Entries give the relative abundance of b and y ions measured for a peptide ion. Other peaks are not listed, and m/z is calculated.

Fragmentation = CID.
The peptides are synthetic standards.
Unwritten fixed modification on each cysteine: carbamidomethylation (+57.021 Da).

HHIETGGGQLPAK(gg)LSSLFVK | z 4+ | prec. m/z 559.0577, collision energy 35
244.786 <5> <b7+++>
246.181 <3> <y2>
259.130 <13> <b4++>
275.125 <15> <b2>
297.186 <2> <y5++>
306.479 <2> <b9+++>
309.653 <17> <b5++>
338.164 <10> <b6++>
340.703 <6> <y6++>
344.174 <1> <b10+++>
366.675 <11> <b7++>
376.525 <1> <b11+++>
388.209 <8> <b3>
393.250 <10> <y3>
395.186 <11> <b8++>
397.245 <5> <y7++>
400.204 <1> <b12+++>
401.908 <3> <y10+++>
439.603 <5> <y11+++>
459.215 <58> <b9++>
480.916 <14> <b13+++>
482.289 <5> <y12+++>
501.296 <2> <y13+++>
506.334 <41> <y4>
515.757 <100> <b10++>
517.252 <35> <b4>
518.313 <21> <y8++>
518.611 <25> <b14+++>
520.303 <8> <y14+++>
539.310 <17> <y15+++>
547.622 <10> <b15+++>
564.283 <2> <b11++>
572.993 <21> <y16+++>
576.632 <2> <b16+++>
593.366 <48> <y5>
599.802 <13> <b12++>
602.358 <80> <y10++>
614.327 <2> <b17+++>
616.007 <2> <y17+++>
618.299 <10> <b5>
653.702 <5> <y18+++>
658.900 <42> <y11++>
663.350 <9> <b18+++>
675.321 <12> <b6>
680.398 <71> <y6>
696.373 <6> <b19+++>
699.388 <4> <y19+++>
720.871 <24> <b13++>
722.930 <9> <y12++>
732.342 <6> <b7>
751.440 <16> <y13++>
777.413 <14> <b14++>
779.951 <34> <y14++>
789.364 <4> <b8>
793.482 <30> <y7>
808.462 <34> <y15++>
820.929 <2> <b15++>
858.986 <17> <y16++>
864.445 <2> <b16++>
917.422 <12> <b9>
920.987 <4> <b17++>
994.521 <3> <b18++>
1030.506 <7> <b10>
1035.620 <1> <y8>
1203.710 <4> <y10>

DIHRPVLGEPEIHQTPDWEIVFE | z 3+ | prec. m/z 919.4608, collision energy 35
295.129 <7> <y2>
394.197 <2> <y3>
622.325 <1> <b11++>
718.399 <2> <b6>
747.397 <1> <b13++>
811.426 <1> <b14++>
822.403 <20> <y6>
831.484 <2> <b7>
861.950 <11> <b15++>
870.417 <24> <y14++>
910.476 <2> <b16++>
967.990 <6> <b17++>
1017.548 <2> <b9>
1034.483 <2> <y8>
1061.029 <7> <b18++>
1118.052 <2> <y19++>
1125.551 <47> <b19++>
1182.093 <62> <b20++>
1231.627 <100> <b21++>
1305.161 <4> <b22++>

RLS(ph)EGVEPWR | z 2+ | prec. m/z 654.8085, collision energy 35
270.192 <15> <b2>
312.131 <1> <b5++>
343.685 <2> <y5++>
361.198 <2> <y2>
372.195 <2> <y6++>
426.187 <5> <b7++>
436.717 <1> <y7++>
437.191 <2> <b3>
458.251 <100> <y3>
474.713 <4> <b8++>
566.233 <9> <b4>
567.753 <3> <b9++>
576.758 <6> <y9++>
587.294 <50> <y4>
623.255 <18> <b5>
686.362 <9> <y5>
722.323 <22> <b6>
743.383 <34> <y6>
851.366 <56> <b7>
872.426 <43> <y7>
948.419 <1> <b8>
1039.424 <16> <y8>
1134.498 <5> <b9>
1152.509 <3> <y9>